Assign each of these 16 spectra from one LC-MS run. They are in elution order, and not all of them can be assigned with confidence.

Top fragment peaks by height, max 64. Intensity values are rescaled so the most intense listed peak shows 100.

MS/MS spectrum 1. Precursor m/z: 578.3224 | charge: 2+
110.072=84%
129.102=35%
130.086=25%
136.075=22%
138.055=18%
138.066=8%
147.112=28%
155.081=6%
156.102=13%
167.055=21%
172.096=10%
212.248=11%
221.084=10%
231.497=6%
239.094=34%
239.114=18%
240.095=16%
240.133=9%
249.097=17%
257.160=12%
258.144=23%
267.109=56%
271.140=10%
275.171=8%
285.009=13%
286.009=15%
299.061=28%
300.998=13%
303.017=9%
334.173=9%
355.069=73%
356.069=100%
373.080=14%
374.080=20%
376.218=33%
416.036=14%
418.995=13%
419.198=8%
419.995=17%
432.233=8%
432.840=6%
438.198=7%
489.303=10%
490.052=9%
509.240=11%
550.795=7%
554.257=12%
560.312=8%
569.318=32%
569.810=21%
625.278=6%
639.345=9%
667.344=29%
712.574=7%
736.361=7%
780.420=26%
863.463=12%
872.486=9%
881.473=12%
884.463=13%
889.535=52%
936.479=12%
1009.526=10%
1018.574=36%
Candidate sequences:
1. HESK[+72.0211]LLTQK - 90%
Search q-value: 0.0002
What each peak is:
Imm-H 110.072
y(1)-H2O 129.102
y(1)-NH3 130.086
y(1) 147.112
a(2) 239.114
b(2)-H2O 249.097
y(2)-H2O 257.160
y(2)-NH3 258.144
b(2) 267.109
y(2) 275.171
b(5)++ 334.173
y(3) 376.218
b(7)-H2O++ 432.233
y(4) 489.303
b(4) 554.257
precursor-H2O++ 569.318
precursor-NH3++ 569.810
a(5) 639.345
b(5) 667.344
b(6) 780.420
b(7)-H2O 863.463
b(7) 881.473
y(7) 889.535
b(8) 1009.526
y(8) 1018.574

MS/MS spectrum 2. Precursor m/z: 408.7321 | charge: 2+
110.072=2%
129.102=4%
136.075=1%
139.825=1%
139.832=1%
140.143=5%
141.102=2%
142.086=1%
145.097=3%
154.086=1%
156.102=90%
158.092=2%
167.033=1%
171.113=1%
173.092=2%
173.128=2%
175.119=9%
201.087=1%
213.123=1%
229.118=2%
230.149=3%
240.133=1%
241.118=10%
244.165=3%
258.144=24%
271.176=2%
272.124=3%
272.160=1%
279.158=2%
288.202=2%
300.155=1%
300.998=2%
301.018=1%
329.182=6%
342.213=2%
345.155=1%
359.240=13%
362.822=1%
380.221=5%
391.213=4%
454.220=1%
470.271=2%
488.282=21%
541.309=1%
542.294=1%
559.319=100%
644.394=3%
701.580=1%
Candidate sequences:
1. GK[+72.0211]AEALR - 75%
What each peak is:
y(1)-NH3 158.092
int. AE-CO 173.092
y(1) 175.119
int. AE 201.087
a(2) 230.149
b(2)-H2O 240.133
b(2)-NH3 241.118
int. K[+72.0211]A-CO 244.165
b(2) 258.144
y(2)-NH3 271.176
int. AEA 272.124
int. K[+72.0211]A 272.160
y(2) 288.202
b(3) 329.182
y(3)-NH3 342.213
y(3) 359.240
y(6)++ 380.221
y(4)-H2O 470.271
y(4) 488.282
y(5)-H2O 541.309
y(5)-NH3 542.294
y(5) 559.319

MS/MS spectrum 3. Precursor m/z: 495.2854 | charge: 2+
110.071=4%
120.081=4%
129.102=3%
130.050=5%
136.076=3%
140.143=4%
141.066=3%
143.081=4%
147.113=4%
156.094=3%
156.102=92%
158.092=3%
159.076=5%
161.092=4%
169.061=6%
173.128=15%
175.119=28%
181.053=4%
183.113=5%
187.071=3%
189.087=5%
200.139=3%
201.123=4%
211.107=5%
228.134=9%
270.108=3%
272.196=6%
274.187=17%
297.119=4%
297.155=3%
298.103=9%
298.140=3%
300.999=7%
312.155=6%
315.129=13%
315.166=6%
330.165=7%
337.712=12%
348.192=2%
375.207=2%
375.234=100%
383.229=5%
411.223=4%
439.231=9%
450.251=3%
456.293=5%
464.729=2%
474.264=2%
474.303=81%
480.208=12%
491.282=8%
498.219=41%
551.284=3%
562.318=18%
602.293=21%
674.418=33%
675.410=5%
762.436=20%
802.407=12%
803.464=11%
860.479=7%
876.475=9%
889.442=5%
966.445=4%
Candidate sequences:
1. INSLASK[+72.0211]GK - 35%
What each peak is:
y(1)-H2O 129.102
y(1) 147.113
a(2) 200.139
b(2)-NH3 211.107
b(2) 228.134
b(3)-H2O 297.155
b(3)-NH3 298.140
b(3) 315.166
b(4)-NH3 411.223
y(4) 491.282
y(5) 562.318
y(6) 675.410
y(7) 762.436
y(8) 876.475

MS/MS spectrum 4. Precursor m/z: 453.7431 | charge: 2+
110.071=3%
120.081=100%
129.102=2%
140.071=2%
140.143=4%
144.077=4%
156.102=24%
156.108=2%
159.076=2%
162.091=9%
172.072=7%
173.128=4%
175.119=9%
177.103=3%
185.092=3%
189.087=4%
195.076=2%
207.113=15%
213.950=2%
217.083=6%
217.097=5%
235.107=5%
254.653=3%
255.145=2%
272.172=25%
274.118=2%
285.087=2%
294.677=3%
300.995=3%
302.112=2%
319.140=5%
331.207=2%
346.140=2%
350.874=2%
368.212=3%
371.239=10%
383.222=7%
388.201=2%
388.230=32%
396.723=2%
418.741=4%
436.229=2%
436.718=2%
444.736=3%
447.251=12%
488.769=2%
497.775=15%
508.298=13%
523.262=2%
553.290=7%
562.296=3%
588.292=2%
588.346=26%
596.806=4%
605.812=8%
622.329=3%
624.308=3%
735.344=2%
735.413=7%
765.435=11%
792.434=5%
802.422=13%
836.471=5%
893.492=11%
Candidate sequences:
1. NGFK[+72.0211]GGVR - 90%
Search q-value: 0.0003
What each peak is:
Imm-F 120.081
a(2) 144.077
b(2) 172.072
y(1) 175.119
y(5)++ 294.677
b(3)-NH3 302.112
b(3) 319.140
y(3) 331.207
y(6)++ 368.212
y(4) 388.230
y(7)++ 396.723
precursor-H2O++ 444.736
y(5) 588.346
y(6) 735.413
y(7) 792.434

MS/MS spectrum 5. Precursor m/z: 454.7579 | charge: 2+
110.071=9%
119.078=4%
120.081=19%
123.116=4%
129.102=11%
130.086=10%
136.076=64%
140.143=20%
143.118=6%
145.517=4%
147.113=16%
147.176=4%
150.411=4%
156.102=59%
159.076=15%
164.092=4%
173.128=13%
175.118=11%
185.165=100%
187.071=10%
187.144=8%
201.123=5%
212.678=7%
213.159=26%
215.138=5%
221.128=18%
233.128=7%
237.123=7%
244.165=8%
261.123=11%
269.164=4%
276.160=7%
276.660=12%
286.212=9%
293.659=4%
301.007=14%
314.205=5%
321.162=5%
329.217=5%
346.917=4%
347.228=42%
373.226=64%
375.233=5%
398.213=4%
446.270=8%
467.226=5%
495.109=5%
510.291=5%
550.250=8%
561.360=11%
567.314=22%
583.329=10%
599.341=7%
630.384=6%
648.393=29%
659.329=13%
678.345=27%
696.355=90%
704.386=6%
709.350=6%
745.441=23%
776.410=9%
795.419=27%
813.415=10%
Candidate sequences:
1. LVEGYK[+72.0211]K - 90%
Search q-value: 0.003
What each peak is:
y(1)-H2O 129.102
y(1)-NH3 130.086
Imm-Y 136.076
y(1) 147.113
int. EG-CO 159.076
a(2) 185.165
int. EG 187.071
b(2) 213.159
a(3) 314.205
y(2)-H2O 329.217
y(2) 347.228
y(6)++ 398.213
y(3) 510.291
int. EGYK[+72.0211] 550.250
y(4) 567.314
y(5)-H2O 678.345
y(5) 696.355
y(6) 795.419

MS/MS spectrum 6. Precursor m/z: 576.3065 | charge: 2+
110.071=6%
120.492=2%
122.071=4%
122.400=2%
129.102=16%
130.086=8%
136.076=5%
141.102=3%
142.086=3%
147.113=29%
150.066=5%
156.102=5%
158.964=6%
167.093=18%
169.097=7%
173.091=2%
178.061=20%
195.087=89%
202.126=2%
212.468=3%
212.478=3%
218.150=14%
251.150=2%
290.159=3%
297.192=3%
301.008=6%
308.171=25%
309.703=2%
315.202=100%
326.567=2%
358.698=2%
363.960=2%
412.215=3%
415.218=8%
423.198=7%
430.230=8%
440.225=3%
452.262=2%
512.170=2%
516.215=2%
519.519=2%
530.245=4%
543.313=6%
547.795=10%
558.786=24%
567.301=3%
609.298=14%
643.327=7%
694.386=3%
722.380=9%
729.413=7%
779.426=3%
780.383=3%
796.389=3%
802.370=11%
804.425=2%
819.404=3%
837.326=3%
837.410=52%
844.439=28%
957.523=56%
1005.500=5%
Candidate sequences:
1. GHLDK[+58.0055]LDPAK - 75%
What each peak is:
Imm-H 110.071
y(1)-H2O 129.102
y(1)-NH3 130.086
int. PA-CO 141.102
y(1) 147.113
a(2) 167.093
int. PA 169.097
b(2) 195.087
y(2) 218.150
int. HL 251.150
b(3)-H2O 290.159
y(3)-H2O 297.192
b(3) 308.171
y(3) 315.202
y(4)-H2O 412.215
int. LDK[+58.0055] 415.218
b(4) 423.198
y(4) 430.230
int. DK[+58.0055]LD 530.245
y(5) 543.313
y(9)++ 547.795
precursor-H2O++ 567.301
b(5) 609.298
a(6) 694.386
b(6) 722.380
y(6) 729.413
b(7)-H2O 819.404
b(7) 837.410
y(7) 844.439
y(8) 957.523
b(9) 1005.500

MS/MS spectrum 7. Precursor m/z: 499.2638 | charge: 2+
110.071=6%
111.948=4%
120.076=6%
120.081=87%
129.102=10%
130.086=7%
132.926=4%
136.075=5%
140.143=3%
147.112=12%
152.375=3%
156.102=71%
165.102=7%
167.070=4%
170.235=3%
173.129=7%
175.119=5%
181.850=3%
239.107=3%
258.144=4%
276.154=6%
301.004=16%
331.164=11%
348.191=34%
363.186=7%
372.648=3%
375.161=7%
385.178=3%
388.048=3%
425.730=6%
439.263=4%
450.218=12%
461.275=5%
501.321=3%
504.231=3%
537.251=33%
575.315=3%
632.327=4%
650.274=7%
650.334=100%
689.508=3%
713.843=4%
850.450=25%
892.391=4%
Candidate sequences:
1. FK[+72.0211]LSSSEK - 90%
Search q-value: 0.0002
What each peak is:
Imm-F 120.081
y(1)-H2O 129.102
y(1)-NH3 130.086
y(1) 147.112
y(2)-H2O 258.144
y(2) 276.154
b(2)-NH3 331.164
b(2) 348.191
y(3) 363.186
y(7)++ 425.730
y(4) 450.218
b(3) 461.275
y(5) 537.251
y(6)-H2O 632.327
y(6) 650.334
y(7) 850.450

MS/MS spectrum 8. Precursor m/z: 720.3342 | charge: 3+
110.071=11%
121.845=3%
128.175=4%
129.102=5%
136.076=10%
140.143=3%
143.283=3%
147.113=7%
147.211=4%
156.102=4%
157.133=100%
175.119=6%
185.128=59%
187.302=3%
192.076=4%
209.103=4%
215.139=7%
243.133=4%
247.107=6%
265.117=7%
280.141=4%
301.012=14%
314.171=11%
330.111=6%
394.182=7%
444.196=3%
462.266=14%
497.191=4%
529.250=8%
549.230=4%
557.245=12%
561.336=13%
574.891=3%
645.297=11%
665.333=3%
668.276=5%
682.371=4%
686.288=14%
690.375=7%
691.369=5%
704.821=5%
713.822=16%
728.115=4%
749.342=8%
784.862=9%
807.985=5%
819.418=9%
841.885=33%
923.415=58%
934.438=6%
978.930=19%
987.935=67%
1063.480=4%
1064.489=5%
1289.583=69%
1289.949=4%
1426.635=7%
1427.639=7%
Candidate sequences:
1. ALEYNAAHPEEDEEVSK[+72.0211]R - 80%
What each peak is:
Imm-H 110.071
Imm-Y 136.076
a(2) 157.133
y(1) 175.119
b(2) 185.128
int. AH 209.103
int. LE-CO 215.139
int. LE 243.133
int. AAH 280.141
b(3) 314.171
int. NAAH 394.182
y(3) 462.266
y(4) 561.336
y(10)++ 645.297
y(5) 690.375
y(11)-H2O++ 704.821
y(11)++ 713.822
y(12)++ 749.342
y(13)++ 784.862
y(6) 819.418
y(14)++ 841.885
y(15)++ 923.415
y(7) 934.438
y(16)-H2O++ 978.930
y(16)++ 987.935
y(8) 1063.480
y(8) isotope 1064.489
y(10) 1289.583
y(11) 1426.635
y(11) isotope 1427.639

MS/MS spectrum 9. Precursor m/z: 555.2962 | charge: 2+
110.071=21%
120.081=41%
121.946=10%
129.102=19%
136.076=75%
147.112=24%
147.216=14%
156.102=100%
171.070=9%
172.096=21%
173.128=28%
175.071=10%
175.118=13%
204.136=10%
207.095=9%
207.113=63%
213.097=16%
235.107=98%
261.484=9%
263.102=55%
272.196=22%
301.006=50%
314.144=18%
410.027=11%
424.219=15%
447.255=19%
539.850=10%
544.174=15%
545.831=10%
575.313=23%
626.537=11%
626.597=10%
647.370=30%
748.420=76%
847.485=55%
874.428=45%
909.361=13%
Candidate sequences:
1. DFVTK[+72.0211]AQTK - 90%
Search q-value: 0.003
What each peak is:
Imm-F 120.081
y(1)-H2O 129.102
y(1) 147.112
a(2) 235.107
b(2) 263.102
y(4) 447.255
y(5) 647.370
y(6) 748.420
y(7) 847.485

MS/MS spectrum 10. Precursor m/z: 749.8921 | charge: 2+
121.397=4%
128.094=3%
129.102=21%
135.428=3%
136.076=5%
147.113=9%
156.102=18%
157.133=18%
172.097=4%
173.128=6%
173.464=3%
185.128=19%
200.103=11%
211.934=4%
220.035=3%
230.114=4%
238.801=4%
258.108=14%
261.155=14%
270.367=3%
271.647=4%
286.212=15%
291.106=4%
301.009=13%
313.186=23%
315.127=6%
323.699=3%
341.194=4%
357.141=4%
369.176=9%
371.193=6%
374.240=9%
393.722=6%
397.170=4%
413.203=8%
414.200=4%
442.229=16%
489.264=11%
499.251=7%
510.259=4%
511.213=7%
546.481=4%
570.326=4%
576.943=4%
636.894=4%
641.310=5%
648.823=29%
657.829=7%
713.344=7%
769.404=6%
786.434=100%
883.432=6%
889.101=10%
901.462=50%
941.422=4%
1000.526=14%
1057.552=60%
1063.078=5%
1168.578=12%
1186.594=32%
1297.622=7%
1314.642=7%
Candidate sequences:
1. LAQEGVDPK[+72.0211]DLNK - 90%
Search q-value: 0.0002
What each peak is:
y(1)-H2O 129.102
y(1) 147.113
a(2) 157.133
b(2) 185.128
int. AQ 200.103
int. QE-CO 230.114
int. QE 258.108
y(2) 261.155
b(3) 313.186
int. QEG 315.127
int. GVDP 369.176
y(3) 374.240
y(6)++ 393.722
int. DPK[+72.0211] 413.203
int. QEGV 414.200
b(4) 442.229
y(4) 489.264
b(5) 499.251
y(11)-H2O++ 648.823
y(11)++ 657.829
b(7) 713.344
y(6)-NH3 769.404
y(6) 786.434
y(7) 901.462
y(8) 1000.526
y(9) 1057.552
y(10)-H2O 1168.578
y(10) 1186.594
y(11)-NH3 1297.622
y(11) 1314.642

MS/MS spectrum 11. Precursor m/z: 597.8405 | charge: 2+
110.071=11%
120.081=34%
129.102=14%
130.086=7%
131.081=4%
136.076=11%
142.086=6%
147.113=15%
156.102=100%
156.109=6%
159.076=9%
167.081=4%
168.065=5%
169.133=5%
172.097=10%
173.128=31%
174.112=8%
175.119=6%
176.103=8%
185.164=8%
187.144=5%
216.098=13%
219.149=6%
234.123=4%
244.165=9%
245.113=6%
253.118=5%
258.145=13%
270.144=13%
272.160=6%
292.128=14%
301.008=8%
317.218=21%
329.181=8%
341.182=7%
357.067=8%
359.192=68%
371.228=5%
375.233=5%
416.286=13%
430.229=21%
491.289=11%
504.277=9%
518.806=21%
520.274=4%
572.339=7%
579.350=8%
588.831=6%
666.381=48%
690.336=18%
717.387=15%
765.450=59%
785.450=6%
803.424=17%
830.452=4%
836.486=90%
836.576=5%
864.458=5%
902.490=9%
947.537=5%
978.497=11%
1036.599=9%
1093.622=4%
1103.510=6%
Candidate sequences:
1. TGK[+72.0211]AVSYVGLK - 90%
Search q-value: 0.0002
What each peak is:
y(1)-H2O 129.102
y(1)-NH3 130.086
a(2) 131.081
Imm-Y 136.076
y(1) 147.113
b(2) 159.076
int. K[+72.0211]A-CO 244.165
int. GK[+72.0211] 258.145
int. K[+72.0211]A 272.160
y(3) 317.218
int. GK[+72.0211]A 329.181
b(3)-H2O 341.182
b(3) 359.192
int. K[+72.0211]AV 371.228
y(4) 416.286
b(4) 430.229
y(9)++ 518.806
y(5) 579.350
precursor-H2O++ 588.831
y(6) 666.381
y(7) 765.450
y(8) 836.486
y(9) 1036.599
y(10) 1093.622

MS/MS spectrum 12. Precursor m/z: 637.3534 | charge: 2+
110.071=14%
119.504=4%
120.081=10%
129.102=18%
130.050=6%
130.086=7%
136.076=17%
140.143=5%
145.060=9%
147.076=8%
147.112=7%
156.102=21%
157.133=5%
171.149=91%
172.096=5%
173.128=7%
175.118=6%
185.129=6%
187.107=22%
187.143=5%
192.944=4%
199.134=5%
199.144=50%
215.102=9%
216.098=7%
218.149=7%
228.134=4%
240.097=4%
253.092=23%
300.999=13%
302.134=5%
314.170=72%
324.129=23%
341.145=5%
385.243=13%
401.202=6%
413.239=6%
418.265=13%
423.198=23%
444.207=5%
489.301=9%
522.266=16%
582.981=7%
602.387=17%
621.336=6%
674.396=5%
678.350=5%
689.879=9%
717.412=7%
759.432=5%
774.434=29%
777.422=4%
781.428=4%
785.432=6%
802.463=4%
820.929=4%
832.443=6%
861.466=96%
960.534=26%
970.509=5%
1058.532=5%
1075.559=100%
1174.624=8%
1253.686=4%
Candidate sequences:
1. VVDVSGDLAK[+72.0211]AK - 90%
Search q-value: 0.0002
What each peak is:
y(1)-H2O 129.102
y(1)-NH3 130.086
int. SG 145.060
y(1) 147.112
int. LA-CO 157.133
a(2) 171.149
int. LA 185.129
int. VS 187.107
b(2) 199.144
int. VD 215.102
y(2) 218.149
int. DVS 302.134
b(3) 314.170
a(4) 385.243
int. VDVS 401.202
b(4) 413.239
y(3) 418.265
y(4) 489.301
y(5) 602.387
y(6) 717.412
y(7) 774.434
y(8) 861.466
y(9) 960.534
y(10)-NH3 1058.532
y(10) 1075.559
y(11) 1174.624

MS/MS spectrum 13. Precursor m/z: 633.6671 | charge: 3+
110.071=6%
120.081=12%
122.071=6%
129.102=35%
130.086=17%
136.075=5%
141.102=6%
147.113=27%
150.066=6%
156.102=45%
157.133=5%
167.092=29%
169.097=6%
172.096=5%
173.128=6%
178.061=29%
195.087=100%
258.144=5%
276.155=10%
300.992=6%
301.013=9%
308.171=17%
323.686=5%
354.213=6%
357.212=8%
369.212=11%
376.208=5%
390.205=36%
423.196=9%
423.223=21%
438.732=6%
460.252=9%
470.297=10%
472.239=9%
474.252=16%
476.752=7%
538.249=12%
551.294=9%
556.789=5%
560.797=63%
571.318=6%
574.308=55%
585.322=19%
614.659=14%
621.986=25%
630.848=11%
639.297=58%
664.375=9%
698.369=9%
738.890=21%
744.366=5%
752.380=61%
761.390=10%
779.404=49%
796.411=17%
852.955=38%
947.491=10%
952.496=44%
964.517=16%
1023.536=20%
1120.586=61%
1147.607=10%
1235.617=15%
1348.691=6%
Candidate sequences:
1. GHLDKLDPAK[+72.0211]ITDFEK - 90%
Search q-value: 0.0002
What each peak is:
Imm-H 110.071
Imm-F 120.081
y(1)-H2O 129.102
y(1)-NH3 130.086
int. PA-CO 141.102
y(1) 147.113
a(2) 167.092
int. PA 169.097
b(2) 195.087
y(2)-H2O 258.144
y(2) 276.155
b(3) 308.171
b(6)-H2O++ 323.686
int. LDK 357.212
int. PAK[+72.0211] 369.212
b(7)++ 390.205
b(4) 423.196
y(3) 423.223
b(8)++ 438.732
int. LDKL 470.297
int. DKLD 472.239
b(9)++ 474.252
y(7)++ 476.752
y(4) 538.249
b(5) 551.294
y(9)++ 560.797
b(10)++ 574.308
y(15)+++ 614.659
b(11)++ 630.848
y(5) 639.297
b(6) 664.375
int. PAK[+72.0211]ITD 698.369
b(13)++ 738.890
y(6) 752.380
b(7)-H2O 761.390
b(7) 779.404
y(13)++ 796.411
y(14)++ 852.955
b(9) 947.491
y(7) 952.496
y(8) 1023.536
y(9) 1120.586
b(10) 1147.607
y(10) 1235.617
y(11) 1348.691

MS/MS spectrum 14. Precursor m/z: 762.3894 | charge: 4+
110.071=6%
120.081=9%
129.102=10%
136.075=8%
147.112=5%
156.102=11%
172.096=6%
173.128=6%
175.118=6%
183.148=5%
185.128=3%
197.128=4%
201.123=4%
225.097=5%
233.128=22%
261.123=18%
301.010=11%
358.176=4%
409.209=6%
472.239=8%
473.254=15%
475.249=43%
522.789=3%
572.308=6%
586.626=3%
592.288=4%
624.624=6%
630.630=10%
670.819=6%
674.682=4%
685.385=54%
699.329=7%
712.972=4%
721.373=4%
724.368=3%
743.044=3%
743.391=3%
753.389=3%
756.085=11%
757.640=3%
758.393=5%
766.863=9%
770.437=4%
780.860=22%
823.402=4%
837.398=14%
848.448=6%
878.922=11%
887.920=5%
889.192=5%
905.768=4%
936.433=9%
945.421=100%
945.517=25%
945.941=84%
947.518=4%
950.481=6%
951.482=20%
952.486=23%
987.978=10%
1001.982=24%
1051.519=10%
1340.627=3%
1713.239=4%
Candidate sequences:
1. SHQLAHEAHEK[+72.0211]GYLTDIVPYPIPGSSK - 80%
What each peak is:
Imm-H 110.071
y(1)-H2O 129.102
Imm-Y 136.075
y(1) 147.112
b(2) 225.097
int. PYP 358.176
y(9)++ 473.254
y(5) 475.249
y(10)++ 522.789
b(15)+++ 592.288
b(16)+++ 630.630
b(11)++ 670.819
y(7) 685.385
b(12)++ 699.329
b(13)++ 780.860
b(14)++ 837.398
y(8) 848.448
b(15)-H2O++ 878.922
b(15)++ 887.920
b(16)-H2O++ 936.433
b(17)++ 1001.982
b(18)++ 1051.519
b(11) 1340.627

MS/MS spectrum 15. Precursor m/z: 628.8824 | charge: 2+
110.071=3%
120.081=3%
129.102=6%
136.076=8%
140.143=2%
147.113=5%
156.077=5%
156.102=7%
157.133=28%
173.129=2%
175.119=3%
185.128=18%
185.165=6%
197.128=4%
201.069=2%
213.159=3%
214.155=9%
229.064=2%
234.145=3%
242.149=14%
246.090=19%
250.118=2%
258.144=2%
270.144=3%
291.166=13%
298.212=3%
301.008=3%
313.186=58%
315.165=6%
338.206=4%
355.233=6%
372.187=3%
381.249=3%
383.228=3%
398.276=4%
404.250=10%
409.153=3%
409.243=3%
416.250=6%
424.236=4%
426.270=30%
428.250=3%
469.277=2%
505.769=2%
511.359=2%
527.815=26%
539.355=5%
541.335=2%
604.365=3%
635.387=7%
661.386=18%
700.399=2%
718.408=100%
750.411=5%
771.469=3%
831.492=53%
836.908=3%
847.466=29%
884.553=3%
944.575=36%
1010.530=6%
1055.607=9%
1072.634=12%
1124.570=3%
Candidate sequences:
1. AIQLLGGK[+72.0211]LGSK - 90%
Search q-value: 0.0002
What each peak is:
y(1)-H2O 129.102
y(1) 147.113
a(2) 157.133
b(2) 185.128
int. IQ-CO 214.155
y(2) 234.145
int. IQ 242.149
int. GK[+72.0211] 258.144
y(3) 291.166
b(3) 313.186
int. GGK[+72.0211] 315.165
int. IQL 355.233
a(4) 398.276
y(4) 404.250
b(4)-NH3 409.243
y(8)++ 416.250
b(4) 426.270
int. LGGK[+72.0211] 428.250
a(5) 511.359
y(10)-H2O++ 527.815
b(5) 539.355
y(5) 604.365
b(7)-H2O 635.387
y(6) 661.386
y(7)-H2O 700.399
y(7) 718.408
y(8) 831.492
y(9) 944.575
y(10)-NH3 1055.607
y(10) 1072.634

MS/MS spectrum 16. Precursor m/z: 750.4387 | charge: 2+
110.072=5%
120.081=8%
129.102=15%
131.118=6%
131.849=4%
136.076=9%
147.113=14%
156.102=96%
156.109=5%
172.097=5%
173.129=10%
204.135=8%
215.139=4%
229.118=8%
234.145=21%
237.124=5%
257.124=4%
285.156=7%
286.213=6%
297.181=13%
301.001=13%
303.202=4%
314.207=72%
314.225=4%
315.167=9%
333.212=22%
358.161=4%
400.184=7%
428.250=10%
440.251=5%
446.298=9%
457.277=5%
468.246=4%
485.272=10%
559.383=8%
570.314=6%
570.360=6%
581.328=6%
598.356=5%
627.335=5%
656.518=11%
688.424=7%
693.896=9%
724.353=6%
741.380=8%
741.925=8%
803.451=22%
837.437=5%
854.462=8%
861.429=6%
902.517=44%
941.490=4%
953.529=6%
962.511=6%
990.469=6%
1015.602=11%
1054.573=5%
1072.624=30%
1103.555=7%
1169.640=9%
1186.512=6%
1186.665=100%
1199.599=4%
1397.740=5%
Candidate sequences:
1. LK[+72.0211]NGIVDELIVSK - 90%
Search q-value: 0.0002
What each peak is:
y(1)-H2O 129.102
y(1) 147.113
y(2) 234.145
int. NGI 285.156
a(2) 286.213
b(2)-NH3 297.181
b(2) 314.207
int. K[+72.0211]N 315.167
y(3) 333.212
int. DEL 358.161
b(3) 428.250
y(4) 446.298
a(4) 457.277
b(4)-NH3 468.246
b(4) 485.272
y(5) 559.383
a(5) 570.360
b(5)-NH3 581.328
b(5) 598.356
y(6) 688.424
y(12)++ 693.896
precursor-NH3++ 741.925
y(7) 803.451
y(8) 902.517
b(8) 941.490
y(9) 1015.602
b(9) 1054.573
y(10) 1072.624
y(11)-NH3 1169.640
y(11) 1186.665

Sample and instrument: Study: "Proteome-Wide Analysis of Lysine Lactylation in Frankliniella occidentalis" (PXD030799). Sample organism: Frankliniella sp. BIOUG14947-G11. Cleavage enzyme: trypsin. The instrument in this experiment was Q Exactive HF; ions were fragmented by HCD.